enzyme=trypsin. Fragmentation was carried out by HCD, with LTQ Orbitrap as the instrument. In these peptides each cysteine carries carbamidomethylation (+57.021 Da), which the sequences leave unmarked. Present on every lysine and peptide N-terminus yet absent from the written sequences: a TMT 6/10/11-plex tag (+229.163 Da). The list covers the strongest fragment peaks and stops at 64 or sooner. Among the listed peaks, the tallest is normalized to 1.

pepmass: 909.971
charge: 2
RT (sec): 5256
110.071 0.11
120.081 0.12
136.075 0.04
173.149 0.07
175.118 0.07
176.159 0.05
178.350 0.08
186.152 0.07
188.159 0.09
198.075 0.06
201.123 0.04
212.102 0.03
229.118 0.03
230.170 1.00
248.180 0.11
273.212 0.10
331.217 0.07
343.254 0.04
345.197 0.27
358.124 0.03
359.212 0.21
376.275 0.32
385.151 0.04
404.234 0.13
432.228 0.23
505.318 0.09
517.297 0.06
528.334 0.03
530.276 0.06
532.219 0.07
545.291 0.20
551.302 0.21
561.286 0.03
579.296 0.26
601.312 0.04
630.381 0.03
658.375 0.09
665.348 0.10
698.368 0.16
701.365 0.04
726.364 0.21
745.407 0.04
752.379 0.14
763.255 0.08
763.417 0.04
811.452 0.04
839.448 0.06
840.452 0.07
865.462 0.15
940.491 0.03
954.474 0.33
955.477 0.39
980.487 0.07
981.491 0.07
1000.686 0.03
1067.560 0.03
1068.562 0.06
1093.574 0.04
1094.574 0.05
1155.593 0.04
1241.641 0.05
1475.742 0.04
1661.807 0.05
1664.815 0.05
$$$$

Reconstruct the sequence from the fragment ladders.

Charge 2+ and m/z 909.971 put the neutral mass of the precursor at 1817.927 Da.

Reading from the C-terminal end, the y series starts at water plus a proton (19.018):
y1 376.275: +357.257 = K(+229.16)
y2 505.318: +129.043 = E
y3 665.348: +160.030 = C(+57.02)
y4 752.379: +87.031 = S
y5 865.462: +113.083 = L/I
y6 980.487: +115.025 = D
y7 1093.574: +113.087 = L/I
Subtract the last y ion from the whole peptide (MH+): 725.36 = an unresolved gap

Beginning at a proton (1.007), read the b ions from the N-terminus:
b1 345.197: +344.190 = D with the terminal +229.16
b2 432.228: +87.031 = S
b3 579.296: +147.068 = F
b4 726.364: +147.068 = F
b5 839.448: +113.084 = L/I
b6 954.474: +115.026 = D
b7 1067.560: +113.086 = L/I

The spectrum is assigned to DSFFLDLSCEK, calculated mass 1817.928 Da. The ladders do not distinguish L from I.

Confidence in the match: 0.99
Assigned peaks: 376.28 [y1]; 505.32 [y2]; 665.35 [y3]; 752.38 [y4]; 865.46 [y5]; 980.49 [y6]; 1093.57 [y7]; 345.20 [b1]; 432.23 [b2]; 579.30 [b3]; 726.36 [b4]; 839.45 [b5]; 954.47 [b6]; 1067.56 [b7]; 561.29 [b3-H2O]; 404.23 [a2]; 551.30 [a3]; 698.37 [a4]; 811.45 [a5]; 120.08 [imm(F)]; 230.17 [intact tag]; 840.45 [b5 M+1]; 955.48 [b6 M+1]; 981.49 [y6 M+1]